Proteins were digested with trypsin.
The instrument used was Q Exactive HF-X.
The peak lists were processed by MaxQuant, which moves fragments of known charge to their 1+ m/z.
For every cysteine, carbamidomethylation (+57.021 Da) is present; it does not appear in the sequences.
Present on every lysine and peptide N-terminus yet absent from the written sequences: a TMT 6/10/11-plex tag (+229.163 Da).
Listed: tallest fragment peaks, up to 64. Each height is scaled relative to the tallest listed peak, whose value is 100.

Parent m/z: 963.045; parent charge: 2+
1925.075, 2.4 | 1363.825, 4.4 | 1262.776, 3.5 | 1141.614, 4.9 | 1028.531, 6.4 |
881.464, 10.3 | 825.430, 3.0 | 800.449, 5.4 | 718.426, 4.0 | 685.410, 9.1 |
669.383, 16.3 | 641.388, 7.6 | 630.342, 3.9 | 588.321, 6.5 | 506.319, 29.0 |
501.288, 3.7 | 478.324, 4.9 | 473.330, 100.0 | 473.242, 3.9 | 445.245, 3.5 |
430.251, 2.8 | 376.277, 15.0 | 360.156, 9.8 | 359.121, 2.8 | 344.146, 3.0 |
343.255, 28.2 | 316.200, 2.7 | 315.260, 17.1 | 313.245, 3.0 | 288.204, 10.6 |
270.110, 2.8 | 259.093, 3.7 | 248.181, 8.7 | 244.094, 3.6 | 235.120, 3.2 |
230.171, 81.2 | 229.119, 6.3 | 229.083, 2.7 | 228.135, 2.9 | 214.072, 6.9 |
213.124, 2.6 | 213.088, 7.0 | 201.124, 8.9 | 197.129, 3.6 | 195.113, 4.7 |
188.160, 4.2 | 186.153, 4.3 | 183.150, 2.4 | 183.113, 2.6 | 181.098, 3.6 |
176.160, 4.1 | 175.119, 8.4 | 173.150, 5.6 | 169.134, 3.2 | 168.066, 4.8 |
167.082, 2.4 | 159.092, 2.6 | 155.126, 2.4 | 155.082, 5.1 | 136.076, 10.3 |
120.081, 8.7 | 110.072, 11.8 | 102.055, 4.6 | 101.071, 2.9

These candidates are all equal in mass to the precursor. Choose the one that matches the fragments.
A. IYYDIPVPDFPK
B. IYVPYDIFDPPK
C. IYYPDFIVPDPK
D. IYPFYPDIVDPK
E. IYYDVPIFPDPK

C
Matched b and y ion counts: 5 for A, 5 for B, 9 for C, 5 for D and 6 for E.

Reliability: 0.99
Peaks accounted for: y1 376.277, y2 473.330, y4 685.410, b1 343.255, b2 506.319, b3 669.383, b5 881.464, b6 1028.531, b7 1141.614, a1 315.260, a2 478.324, a3 641.388, prec 1925.075, int VP-28 169.134, int VP 197.129, int PD 213.088, int PDF 360.156, int PDFI 473.242, imm(F) 120.081, imm(Y) 136.076, intact tag 230.171